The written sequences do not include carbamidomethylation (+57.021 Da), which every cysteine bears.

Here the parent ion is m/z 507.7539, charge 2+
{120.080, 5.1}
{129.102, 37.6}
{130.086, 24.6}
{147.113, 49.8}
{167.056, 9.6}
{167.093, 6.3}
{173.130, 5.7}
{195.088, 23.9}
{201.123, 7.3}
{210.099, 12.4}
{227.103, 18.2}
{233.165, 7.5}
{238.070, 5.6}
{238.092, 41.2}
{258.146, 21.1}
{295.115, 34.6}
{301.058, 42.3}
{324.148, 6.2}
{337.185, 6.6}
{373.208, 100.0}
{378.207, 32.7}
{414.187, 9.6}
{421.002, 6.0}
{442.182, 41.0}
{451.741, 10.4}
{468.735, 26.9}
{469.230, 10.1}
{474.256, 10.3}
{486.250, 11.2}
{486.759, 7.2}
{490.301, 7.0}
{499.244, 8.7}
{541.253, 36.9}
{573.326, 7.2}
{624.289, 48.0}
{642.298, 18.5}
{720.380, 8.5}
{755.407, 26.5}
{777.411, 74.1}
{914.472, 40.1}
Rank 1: (+43.01)-GHGFVTPEK [90%]
Mods: carbamylation on the N-terminus
Calculated monoisotopic mass: 1013.4930 Da
Precursor error: +0.2 ppm
Bonds covered: 7 of 8
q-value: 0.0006
Protein: Cold shock domain-containing protein CG9705 (LOC113501984, A0A7E5WG70)
Residues: 58-66
Protein's organism: Trichoplusia ni
Precursor neutral mass: 1013.493 Da
Labelled peaks:
Imm-F: 120.080
y1-H2O: 129.102
y1-NH3: 130.086
y1: 147.113
int. HG-CO: 167.093
int. HG: 195.088
int. VT: 201.123
a2: 210.099
int. PE: 227.103
b2: 238.092
y2-H2O: 258.146
b3: 295.115
y3: 373.208
a4: 414.187
b4: 442.182
y4: 474.256
precursor-NH3++: 499.244
b5: 541.253
y5: 573.326
b6-H2O: 624.289
b6: 642.298
y7: 777.411
y8: 914.472

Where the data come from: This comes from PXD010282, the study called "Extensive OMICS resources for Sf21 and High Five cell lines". The study's record names Spodoptera frugiperda and Trichoplusia ni. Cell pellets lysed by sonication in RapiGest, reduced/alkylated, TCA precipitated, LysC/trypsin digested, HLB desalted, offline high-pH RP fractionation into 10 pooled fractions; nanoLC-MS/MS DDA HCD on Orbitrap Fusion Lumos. Experimental condition: strain: High Five; material: cells; extract: tryptic peptides, high pH reversed-phase prefractionated; method: MaxQuant Andromeda peak list, HCD FTMS. Digest: trypsin. Fragment m/z values are singly charged equivalents where a charge could be assigned, and as recorded otherwise.